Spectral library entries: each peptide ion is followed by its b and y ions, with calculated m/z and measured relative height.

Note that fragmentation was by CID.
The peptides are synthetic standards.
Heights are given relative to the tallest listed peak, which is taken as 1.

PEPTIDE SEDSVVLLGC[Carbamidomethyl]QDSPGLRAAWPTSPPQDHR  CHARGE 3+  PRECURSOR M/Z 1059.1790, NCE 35
1167.046   1.000 [y21^2+];
937.449   0.550 [y8];
1280.130   0.470 [y23^2+];
1223.588   0.450 [y22^2+];
1329.664   0.380 [y24^2+];
1034.501   0.290 [y9];
893.461   0.200 [y16^2+];
749.369   0.130 [y6];
1138.535   0.130 [y20^2+];
994.490   0.100 [y18^2+];
518.209   0.080 [b5];
312.178   0.070 [y2];
843.446   0.060 [b8];
730.362   0.050 [b7];
978.478   0.050 [b19^2+];
1220.581   0.050 [y10];
1303.583   0.050 [b12];
759.882   0.040 [y13^2+];
836.401   0.040 [y7];
844.934   0.040 [y15^2+];
1214.084   0.040 [b23^2+];
610.794   0.030 [y10^2+];
617.278   0.030 [b6];
816.424   0.030 [y14^2+];
900.467   0.030 [b9];
907.441   0.030 [b17^2+];
942.960   0.030 [b18^2+];
1071.518   0.030 [b20^2+];
1120.044   0.030 [b21^2+];
1390.615   0.030 [b13];
1422.714   0.030 [y26^2+];
1432.680   0.030 [b27^2+];
419.141   0.020 [b4];
652.316   0.020 [y5];
681.831   0.020 [y12^2+];
1170.568   0.020 [b22^2+];
1188.557   0.020 [b11];
1262.610   0.020 [b24^2+];
1291.618   0.020 [y11];
1362.655   0.020 [y12];
1379.198   0.020 [y25^2+];
1480.228   0.020 [y27^2+];
1501.209   0.020 [b28^2+];
1955.949   0.020 [b19];
332.109   0.010 [b3];
646.313   0.010 [y11^2+]

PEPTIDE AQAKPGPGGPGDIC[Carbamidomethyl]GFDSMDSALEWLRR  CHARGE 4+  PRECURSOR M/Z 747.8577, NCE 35
921.917   1.000 [y15^2+];
930.443   0.940 [y26^3+];
864.065   0.570 [y24^3+];
841.901   0.540 [y14^2+];
739.856   0.310 [y12^2+];
922.409   0.290 [b19^2+];
978.459   0.230 [y16^2+];
813.391   0.180 [y13^2+];
906.764   0.180 [y25^3+];
614.947   0.150 [y15^3+];
979.922   0.130 [b20^2+];
1035.972   0.120 [y17^2+];
682.325   0.110 [b15^2+];
764.405   0.090 [b9];
1064.483   0.090 [y18^2+];
652.642   0.080 [y16^3+];
653.814   0.080 [b14^2+];
517.257   0.070 [b12^2+];
1033.506   0.060 [b12];
515.793   0.050 [y8^2+];
573.799   0.050 [b13^2+];
690.984   0.050 [y17^3+];
812.707   0.050 [y22^3+];
1115.499   0.040 [b23^2+];
1146.590   0.040 [b13];
271.140   0.030 [b3];
707.383   0.030 [b8];
761.349   0.030 [y20^3+];
872.510   0.030 [y6];
1113.009   0.030 [y19^2+];
399.235   0.020 [b4];
553.309   0.020 [b6];
638.827   0.020 [y10^2+];
831.714   0.020 [y23^3+];
918.479   0.020 [b11];
973.129   0.020 [y27^3+];
382.706   0.010 [b9^2+];
561.603   0.010 [y14^3+];
630.383   0.010 [y4];
856.888   0.010 [b18^2+];
943.547   0.010 [y7];
1141.520   0.010 [y20^2+]

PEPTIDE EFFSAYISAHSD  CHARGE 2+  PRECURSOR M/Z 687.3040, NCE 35
516.205   1.000 [y5];
792.352   0.730 [y7];
629.289   0.590 [y6];
620.785   0.380 [b11^2+];
950.421   0.270 [y9];
858.403   0.240 [b7];
863.389   0.190 [y8];
1097.490   0.180 [y10];
745.319   0.130 [b6];
358.136   0.120 [y3];
429.173   0.120 [y4];
582.256   0.120 [b5];
549.249   0.110 [y10^2+];
1153.531   0.080 [b10];
277.118   0.070 [b2];
945.435   0.070 [b8];
577.269   0.060 [b10^2+];
1240.563   0.060 [b11];
432.198   0.050 [y8^2+];
622.783   0.050 [y11^2+];
424.187   0.040 [b3];
475.714   0.030 [y9^2+];
511.219   0.030 [b4];
221.077   0.020 [y2];
1016.472   0.020 [b9]

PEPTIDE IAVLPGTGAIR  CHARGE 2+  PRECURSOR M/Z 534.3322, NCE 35
671.383   1.000 [y7];
397.281   0.320 [b4];
284.197   0.270 [b3];
784.468   0.160 [y8];
883.536   0.120 [y9];
336.195   0.080 [y7^2+];
392.737   0.070 [y8^2+];
185.128   0.060 [b2];
442.272   0.050 [y9^2+];
574.331   0.030 [y6];
416.262   0.020 [y4];
494.334   0.020 [b5];
652.403   0.010 [b7]

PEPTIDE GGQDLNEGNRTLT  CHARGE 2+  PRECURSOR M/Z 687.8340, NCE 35
628.305   1.000 [b12^2+];
571.763   0.260 [b11^2+];
904.448   0.180 [y8];
661.363   0.170 [y6];
1041.471   0.130 [b10];
790.405   0.110 [y7];
1142.518   0.100 [b11];
471.220   0.090 [b5];
490.298   0.060 [y4];
1017.532   0.050 [y9];
358.136   0.040 [b4];
585.263   0.040 [b6];
714.305   0.040 [b7];
1132.559   0.040 [y10];
604.341   0.030 [y5];
630.813   0.030 [y11^2+];
885.370   0.030 [b9];
233.150   0.020 [y2];
521.239   0.020 [b10^2+];
566.783   0.020 [y10^2+];
659.323   0.020 [y12^2+];
243.109   0.010 [b3];
334.197   0.010 [y3]

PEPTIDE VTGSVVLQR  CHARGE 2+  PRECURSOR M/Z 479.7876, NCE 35
758.452   1.000 [y7];
515.330   0.702 [y4];
416.262   0.438 [y3];
201.123   0.298 [b2];
444.245   0.263 [b5];
614.398   0.228 [y5];
303.178   0.193 [y2];
430.253   0.175 [y8^2+];
345.177   0.123 [b4];
175.119   0.105 [y1];
543.314   0.105 [b6];
701.430   0.088 [y6];
859.500   0.088 [y8];
656.398   0.070 [b7];
379.730   0.053 [y7^2+];
784.456   0.053 [b8]